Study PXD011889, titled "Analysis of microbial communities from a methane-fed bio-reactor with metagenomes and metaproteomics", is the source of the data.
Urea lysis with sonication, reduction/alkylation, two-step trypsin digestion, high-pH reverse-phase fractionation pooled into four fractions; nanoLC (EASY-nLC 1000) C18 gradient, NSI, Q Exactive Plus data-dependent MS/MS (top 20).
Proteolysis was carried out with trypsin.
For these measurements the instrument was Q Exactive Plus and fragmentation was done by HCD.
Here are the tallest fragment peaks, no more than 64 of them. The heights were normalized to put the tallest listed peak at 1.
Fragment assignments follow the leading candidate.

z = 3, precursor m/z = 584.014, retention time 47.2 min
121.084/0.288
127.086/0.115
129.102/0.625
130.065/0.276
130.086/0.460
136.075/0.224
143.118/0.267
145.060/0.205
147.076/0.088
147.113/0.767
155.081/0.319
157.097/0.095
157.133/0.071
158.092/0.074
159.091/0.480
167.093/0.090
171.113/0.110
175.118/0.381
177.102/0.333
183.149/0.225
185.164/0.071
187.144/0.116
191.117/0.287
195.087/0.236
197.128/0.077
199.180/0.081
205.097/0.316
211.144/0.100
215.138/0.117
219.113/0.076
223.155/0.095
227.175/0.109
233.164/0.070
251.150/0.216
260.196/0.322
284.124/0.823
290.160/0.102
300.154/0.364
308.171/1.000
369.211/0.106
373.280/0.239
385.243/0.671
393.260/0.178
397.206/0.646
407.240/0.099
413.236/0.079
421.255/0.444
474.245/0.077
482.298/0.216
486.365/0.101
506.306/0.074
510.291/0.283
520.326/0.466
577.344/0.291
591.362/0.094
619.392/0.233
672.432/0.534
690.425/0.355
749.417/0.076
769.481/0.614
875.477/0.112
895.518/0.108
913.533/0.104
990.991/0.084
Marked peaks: y1 +K = 147.113; y2 +L = 260.196; y3 +L = 373.280; y3(2+) = 187.144; y6 +GE[+14.0157]V = 672.432; y7 +P = 769.481; y7(2+) = 385.243; y9 +GS = 913.533; b2 +LG = 171.113; b3 +H = 308.171; b4 +I = 421.255; b5 +V = 520.326; b6 +V = 619.392; b7 +A = 690.425; y1-H2O = 129.102; y1-NH3 = 130.086; y9-H2O = 895.518; b3-H2O = 290.160; a2 = 143.118; a4 = 393.260; PG-CO internal = 127.086; GS internal = 145.060; PG internal = 155.081; GH-CO internal = 167.093; FG-CO internal = 177.102; AF-CO internal = 191.117; GH internal = 195.087; LL-CO internal = 199.180; FG internal = 205.097; AF internal = 219.113; HI-CO internal = 223.155; LL internal = 227.175; HI internal = 251.150; GE[+14.0157]V internal = 300.154; PGE[+14.0157]V internal = 397.206; GHIV internal = 407.240; GE[+14.0157]VL internal = 413.236; PGE[+14.0157]VL internal = 510.291
Rank 1: LGHIVVAFGSPGE[+14.0157]VLLK
How sure: 80%
Neutral mass: 1749.020 Da